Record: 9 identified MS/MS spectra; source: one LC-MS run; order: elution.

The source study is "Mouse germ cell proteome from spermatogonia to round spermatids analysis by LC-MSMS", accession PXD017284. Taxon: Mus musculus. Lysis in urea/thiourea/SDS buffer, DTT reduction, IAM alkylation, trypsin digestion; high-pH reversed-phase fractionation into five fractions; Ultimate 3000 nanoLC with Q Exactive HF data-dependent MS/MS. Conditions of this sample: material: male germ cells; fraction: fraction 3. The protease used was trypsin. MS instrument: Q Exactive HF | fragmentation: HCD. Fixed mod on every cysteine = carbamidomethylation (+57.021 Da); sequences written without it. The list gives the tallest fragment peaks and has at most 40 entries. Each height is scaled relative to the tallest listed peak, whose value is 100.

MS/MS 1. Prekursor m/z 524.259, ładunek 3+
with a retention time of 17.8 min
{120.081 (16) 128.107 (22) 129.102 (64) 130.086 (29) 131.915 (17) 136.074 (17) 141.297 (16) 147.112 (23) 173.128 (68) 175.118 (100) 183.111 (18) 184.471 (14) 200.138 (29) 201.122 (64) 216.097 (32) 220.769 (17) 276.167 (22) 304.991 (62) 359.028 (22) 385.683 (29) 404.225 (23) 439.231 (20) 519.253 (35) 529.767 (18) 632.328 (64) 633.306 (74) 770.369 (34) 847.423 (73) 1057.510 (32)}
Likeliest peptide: ASQNISTVHGHYTR (strong, 90%)
Intensity explained: 31%
Labelled peaks:
imm(Y): 136.074
y1: 175.118
y2: 276.167
y6++: 385.683
y3: 439.231
y5: 633.306
y6: 770.369
y9: 1057.510

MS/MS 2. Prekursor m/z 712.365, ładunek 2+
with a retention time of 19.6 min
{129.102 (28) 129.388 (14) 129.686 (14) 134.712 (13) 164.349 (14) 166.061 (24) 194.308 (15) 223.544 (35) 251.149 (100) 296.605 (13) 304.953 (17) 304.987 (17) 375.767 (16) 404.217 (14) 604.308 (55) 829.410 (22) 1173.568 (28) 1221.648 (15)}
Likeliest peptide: LHSEKPQPSSWK (strong, 90%)
Intensity explained: 51%
Labelled peaks:
y1-H2O: 129.102
b2: 251.149
y5: 604.308
y7: 829.410
y10: 1173.568

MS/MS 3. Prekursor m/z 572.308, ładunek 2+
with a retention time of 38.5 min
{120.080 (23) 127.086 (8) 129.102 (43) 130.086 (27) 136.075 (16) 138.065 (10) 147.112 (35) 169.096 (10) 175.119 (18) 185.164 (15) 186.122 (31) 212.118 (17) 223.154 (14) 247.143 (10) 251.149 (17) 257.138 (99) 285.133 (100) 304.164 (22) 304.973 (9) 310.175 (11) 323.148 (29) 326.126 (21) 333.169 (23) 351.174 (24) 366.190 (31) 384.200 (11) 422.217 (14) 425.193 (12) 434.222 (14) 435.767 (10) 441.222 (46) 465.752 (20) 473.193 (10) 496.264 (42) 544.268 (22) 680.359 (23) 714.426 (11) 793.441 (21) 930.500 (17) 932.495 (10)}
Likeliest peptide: NVHLFVTGEK (very strong, 99%)
Intensity explained: 32%
Labelled peaks:
imm(F): 120.080
y1-H2O: 129.102
y1-NH3: 130.086
y1: 147.112
a2: 186.122
b3-H2O: 333.169
b3: 351.174
y4: 434.222
y8++: 465.752
y6: 680.359
y7: 793.441
y8: 930.500

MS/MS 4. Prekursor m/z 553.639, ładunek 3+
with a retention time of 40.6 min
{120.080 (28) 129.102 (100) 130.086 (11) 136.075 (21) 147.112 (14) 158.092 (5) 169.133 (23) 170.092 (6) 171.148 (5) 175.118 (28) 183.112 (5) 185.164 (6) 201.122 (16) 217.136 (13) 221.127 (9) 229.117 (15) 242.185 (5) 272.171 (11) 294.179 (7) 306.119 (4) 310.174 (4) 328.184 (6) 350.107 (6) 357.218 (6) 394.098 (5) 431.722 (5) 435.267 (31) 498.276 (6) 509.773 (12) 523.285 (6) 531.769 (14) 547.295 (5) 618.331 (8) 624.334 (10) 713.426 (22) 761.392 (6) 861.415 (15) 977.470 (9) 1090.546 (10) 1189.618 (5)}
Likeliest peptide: LKEVVLDTHTTQFK (very strong, 99%)
Intensity explained: 46%
Labelled peaks:
imm(F): 120.080
y1-H2O: 129.102
y1-NH3: 130.086
y1: 147.112
b2: 242.185
y2: 294.179
int. EVV-H2O: 310.174
int. EVV: 328.184
y7++: 431.722
b9-NH3++: 509.773
y4: 523.285
y5: 624.334
y6: 761.392
y8: 977.470
y9: 1090.546
y10: 1189.618

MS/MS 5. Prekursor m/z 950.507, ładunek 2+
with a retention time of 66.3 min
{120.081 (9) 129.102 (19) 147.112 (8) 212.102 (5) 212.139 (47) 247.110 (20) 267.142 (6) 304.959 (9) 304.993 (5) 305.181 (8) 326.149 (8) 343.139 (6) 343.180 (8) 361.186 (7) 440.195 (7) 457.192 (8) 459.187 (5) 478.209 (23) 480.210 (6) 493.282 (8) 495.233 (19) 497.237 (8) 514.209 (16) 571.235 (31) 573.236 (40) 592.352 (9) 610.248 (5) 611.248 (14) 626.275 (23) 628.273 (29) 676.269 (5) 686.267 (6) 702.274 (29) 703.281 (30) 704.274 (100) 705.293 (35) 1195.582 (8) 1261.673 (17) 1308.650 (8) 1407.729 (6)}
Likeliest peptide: KNLHVIDLDDATFLSAK (strong, 90%)
Intensity explained: 12%
Labelled peaks:
imm(F): 120.081
y1-H2O: 129.102
y1: 147.112
y3: 305.181
b4: 493.282
b5: 592.352
y11: 1195.582
y12: 1308.650
y13: 1407.729

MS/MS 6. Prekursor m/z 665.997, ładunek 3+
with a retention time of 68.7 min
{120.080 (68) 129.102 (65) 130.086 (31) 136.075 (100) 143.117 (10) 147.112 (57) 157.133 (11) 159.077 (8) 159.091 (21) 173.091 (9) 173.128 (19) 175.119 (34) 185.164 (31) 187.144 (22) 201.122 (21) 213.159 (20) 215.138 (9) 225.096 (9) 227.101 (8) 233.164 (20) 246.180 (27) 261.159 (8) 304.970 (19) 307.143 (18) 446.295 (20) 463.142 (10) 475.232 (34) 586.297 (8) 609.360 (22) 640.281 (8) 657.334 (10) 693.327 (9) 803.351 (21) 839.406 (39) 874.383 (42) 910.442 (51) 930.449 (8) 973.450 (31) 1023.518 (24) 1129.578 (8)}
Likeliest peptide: GCTALHYAVLADDYSIVK (very strong, 99%)
Intensity explained: 65%
Labelled peaks:
y1-H2O: 129.102
y1-NH3: 130.086
imm(Y): 136.075
y1: 147.112
int. TA: 173.091
int. SI-CO: 173.128
int. VL-CO: 185.164
int. SI: 201.122
int. VL: 213.159
y4-NH3++: 215.138
y2: 246.180
y4: 446.295
y5: 609.360
b6: 640.281
b7: 803.351
y7: 839.406
b8: 874.383
y8: 910.442
b9: 973.450
y9: 1023.518

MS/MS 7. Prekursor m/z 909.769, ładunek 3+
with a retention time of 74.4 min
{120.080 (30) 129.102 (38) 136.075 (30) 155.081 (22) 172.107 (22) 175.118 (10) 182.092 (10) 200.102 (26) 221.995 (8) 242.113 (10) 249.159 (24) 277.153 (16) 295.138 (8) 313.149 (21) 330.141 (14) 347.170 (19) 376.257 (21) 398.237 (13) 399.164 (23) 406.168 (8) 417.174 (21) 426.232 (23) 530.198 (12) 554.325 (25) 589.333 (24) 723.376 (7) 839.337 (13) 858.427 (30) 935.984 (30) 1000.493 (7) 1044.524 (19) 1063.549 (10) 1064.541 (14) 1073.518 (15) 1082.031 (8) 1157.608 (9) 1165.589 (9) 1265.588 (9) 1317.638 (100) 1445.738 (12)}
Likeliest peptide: QAFSMYEPGSALKPFGGTPGDELATR (strong, 90%)
Intensity explained: 69%
Labelled peaks:
imm(F): 120.080
imm(Y): 136.075
int. PG: 155.081
a2: 172.107
y1: 175.118
b2-H2O: 182.092
b2: 200.102
int. PGS: 242.113
int. PGSA: 313.149
b3-NH3: 330.141
b3: 347.170
b4-NH3: 417.174
int. PGSAL: 426.232
int. PGSALK: 554.325
y5: 589.333
y14++: 723.376
b7-H2O: 839.337
y8: 858.427
y19++: 935.984
y20++: 1000.493
y11: 1073.518
y21++: 1082.031
y13: 1317.638
y14: 1445.738

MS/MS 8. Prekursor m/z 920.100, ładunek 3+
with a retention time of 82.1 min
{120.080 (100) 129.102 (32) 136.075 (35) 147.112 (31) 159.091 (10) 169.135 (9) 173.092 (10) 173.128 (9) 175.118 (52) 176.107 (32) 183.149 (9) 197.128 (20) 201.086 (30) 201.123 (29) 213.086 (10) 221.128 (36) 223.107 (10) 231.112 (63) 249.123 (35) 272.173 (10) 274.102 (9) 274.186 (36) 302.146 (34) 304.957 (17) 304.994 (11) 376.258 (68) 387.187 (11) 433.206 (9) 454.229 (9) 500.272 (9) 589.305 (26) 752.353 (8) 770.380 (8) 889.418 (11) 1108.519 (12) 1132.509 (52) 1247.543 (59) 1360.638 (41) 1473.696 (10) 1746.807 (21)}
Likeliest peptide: FTAESYTVLGDTLIDGGEHYWEVR (strong, 90%)
Intensity explained: 70%
Labelled peaks:
imm(F): 120.080
imm(Y): 136.075
imm(W): 159.091
int. TA: 173.092
int. TV-CO: 173.128
y1: 175.118
int. AE: 201.086
int. TV: 201.123
a2: 221.128
b2-H2O: 231.112
b2: 249.123
int. GDT: 274.102
y2: 274.186
b3-H2O: 302.146
int. LGDT: 387.187
y4: 589.305
y6: 889.418
y9: 1132.509
y10: 1247.543
y11: 1360.638
y12: 1473.696
y15: 1746.807

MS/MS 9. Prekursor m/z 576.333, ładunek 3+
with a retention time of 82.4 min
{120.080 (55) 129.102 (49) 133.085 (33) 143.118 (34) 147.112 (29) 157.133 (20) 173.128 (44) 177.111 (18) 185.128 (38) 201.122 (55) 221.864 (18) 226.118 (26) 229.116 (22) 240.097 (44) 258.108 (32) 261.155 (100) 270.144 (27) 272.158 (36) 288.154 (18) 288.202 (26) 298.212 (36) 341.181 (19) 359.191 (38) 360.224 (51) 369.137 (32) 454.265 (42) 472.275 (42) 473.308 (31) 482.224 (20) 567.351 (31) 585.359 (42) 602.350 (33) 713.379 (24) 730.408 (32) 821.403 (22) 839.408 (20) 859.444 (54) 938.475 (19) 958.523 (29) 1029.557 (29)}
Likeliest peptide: LSSLALIAVEQELVNK (strong, 95%)
Intensity explained: 75%
Labelled peaks:
y1-H2O: 129.102
y1: 147.112
int. LA-CO: 157.133
a2: 173.128
int. LA: 185.128
b2: 201.122
int. VE: 229.116
int. EQ-H2O: 240.097
int. EQ: 258.108
y2: 261.155
b3-H2O: 270.144
int. SLA: 272.158
b3: 288.154
int. LAL: 298.212
int. SSLA: 359.191
y3: 360.224
b5-H2O: 454.265
b5: 472.275
y4: 473.308
b6-H2O: 567.351
b6: 585.359
y5: 602.350
y6-NH3: 713.379
y6: 730.408
y7: 859.444
y8: 958.523
y9: 1029.557